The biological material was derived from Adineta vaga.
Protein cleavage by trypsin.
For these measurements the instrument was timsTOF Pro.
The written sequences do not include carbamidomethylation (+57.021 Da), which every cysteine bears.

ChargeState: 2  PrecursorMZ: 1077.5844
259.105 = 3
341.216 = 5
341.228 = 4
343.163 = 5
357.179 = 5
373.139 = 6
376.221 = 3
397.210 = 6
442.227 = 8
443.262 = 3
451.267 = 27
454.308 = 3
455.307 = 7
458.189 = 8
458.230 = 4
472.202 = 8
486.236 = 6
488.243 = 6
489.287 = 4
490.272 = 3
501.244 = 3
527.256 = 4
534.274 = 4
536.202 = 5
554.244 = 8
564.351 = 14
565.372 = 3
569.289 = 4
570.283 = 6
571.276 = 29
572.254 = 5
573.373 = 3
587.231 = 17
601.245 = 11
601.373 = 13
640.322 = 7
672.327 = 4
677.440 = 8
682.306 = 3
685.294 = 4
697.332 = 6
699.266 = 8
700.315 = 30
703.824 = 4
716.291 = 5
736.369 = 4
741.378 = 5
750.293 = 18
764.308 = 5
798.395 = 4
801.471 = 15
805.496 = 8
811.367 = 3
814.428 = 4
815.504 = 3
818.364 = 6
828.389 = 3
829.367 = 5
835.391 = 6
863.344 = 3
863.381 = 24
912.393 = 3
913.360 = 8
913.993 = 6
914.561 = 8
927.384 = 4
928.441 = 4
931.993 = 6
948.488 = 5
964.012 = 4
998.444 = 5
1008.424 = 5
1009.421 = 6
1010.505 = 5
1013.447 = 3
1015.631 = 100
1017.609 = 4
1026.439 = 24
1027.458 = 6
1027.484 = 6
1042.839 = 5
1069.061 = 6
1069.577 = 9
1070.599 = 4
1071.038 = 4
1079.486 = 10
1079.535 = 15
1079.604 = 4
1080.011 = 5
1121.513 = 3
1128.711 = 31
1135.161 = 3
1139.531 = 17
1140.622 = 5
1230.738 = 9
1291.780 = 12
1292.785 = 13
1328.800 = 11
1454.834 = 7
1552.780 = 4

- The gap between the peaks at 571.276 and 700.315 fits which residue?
  The spacing of 129.039 matches glutamate (E), whose residue mass is 129.043.

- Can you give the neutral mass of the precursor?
  In daltons, 2153.154, from (m/z − 1.00728) × 2.

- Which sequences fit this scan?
  IDVNEEYYLPIQLLYLR - 0.99

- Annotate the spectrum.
  1015.631 = y8; 1128.711 = y9; 700.315 = b6; 571.276 = b5; 451.267 = y3; 1026.439 = b8; 863.381 = b7; 1139.531 = b9; 564.351 = y4; 1292.785 = y10 13C; 1291.780 = y10; 472.202 = internal VNEE; 805.496 = y6; 458.189 = internal DVNE; 554.244 = b5-NH3; 677.440 = y5; 442.227 = b4; 1454.834 = y11; 1069.061 = p-NH3++; 373.139 = internal NEE; 1009.421 = b8-NH3; 913.993 = y14++; 998.444 = a8; 536.202 = internal NEEY; 1008.424 = b8-H2O; 343.163 = internal VNE; 1121.513 = b9-H2O; 565.372 = internal PIQLL; 682.306 = b6-H2O

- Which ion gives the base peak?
  m/z 1015.631 = y8; the last 8 residues (PIQLLYLR), charge 1+.

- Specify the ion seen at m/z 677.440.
  It is y5 at m/z 677.440: the last 5 residues (LLYLR), charge 1+.